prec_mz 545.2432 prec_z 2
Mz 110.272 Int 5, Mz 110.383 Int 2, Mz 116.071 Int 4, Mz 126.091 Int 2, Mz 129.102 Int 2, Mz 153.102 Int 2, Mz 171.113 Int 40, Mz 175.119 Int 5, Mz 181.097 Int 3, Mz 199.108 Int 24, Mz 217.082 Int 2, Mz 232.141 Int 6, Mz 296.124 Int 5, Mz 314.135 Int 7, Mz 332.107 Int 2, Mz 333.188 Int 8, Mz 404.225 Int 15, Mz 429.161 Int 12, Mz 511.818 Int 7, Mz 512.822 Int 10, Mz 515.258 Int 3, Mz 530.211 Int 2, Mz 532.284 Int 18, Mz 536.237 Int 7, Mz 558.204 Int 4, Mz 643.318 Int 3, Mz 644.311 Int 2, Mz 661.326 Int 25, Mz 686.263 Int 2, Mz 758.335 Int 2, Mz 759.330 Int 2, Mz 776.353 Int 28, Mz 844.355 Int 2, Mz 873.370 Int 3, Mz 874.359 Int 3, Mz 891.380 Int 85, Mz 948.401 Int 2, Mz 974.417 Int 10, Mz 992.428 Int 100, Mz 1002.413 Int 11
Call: PTDDEQATGR
Match probability: 0.99
Other contenders: none
Mods: none
Elemental formula: C42H68N14O20
Calculated mass: 1088.4734 Da
Explained intensity: 89%
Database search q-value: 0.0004
Specificity: one end was not made by the enzyme
Residues whose order the peaks leave open: none
Annotated peaks: 175.119 -> y1 +R | 232.141 -> y2 +G | 333.188 -> y3 +T | 404.225 -> y4 +A | 532.284 -> y5 +Q | 661.326 -> y6 +E | 776.353 -> y7 +D | 891.380 -> y8 +D | 992.428 -> y9 +T | 199.108 -> b2 +PT | 314.135 -> b3 +D | 429.161 -> b4 +D | 558.204 -> b5 +E | 686.263 -> b6 +Q | 515.258 -> y5-NH3 | 643.318 -> y6-H2O | 759.330 -> y7-NH3 | 873.370 -> y8-H2O | 874.359 -> y8-NH3 | 974.417 -> y9-H2O | 181.097 -> b2-H2O | 296.124 -> b3-H2O | 171.113 -> a2 | 530.211 -> a5 | 536.237 -> precursor-H2O 2+ | 217.082 -> internal-TD | 332.107 -> internal-TDD

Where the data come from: Derived from Scophthalmus maximus. Recorded for this sample: material: liver lipid droplets; time: 48 hours post-injection; treatment: PBS injection (control). Digestion enzyme: trypsin. Precursors were fragmented using HCD; instrument: Q Exactive HF.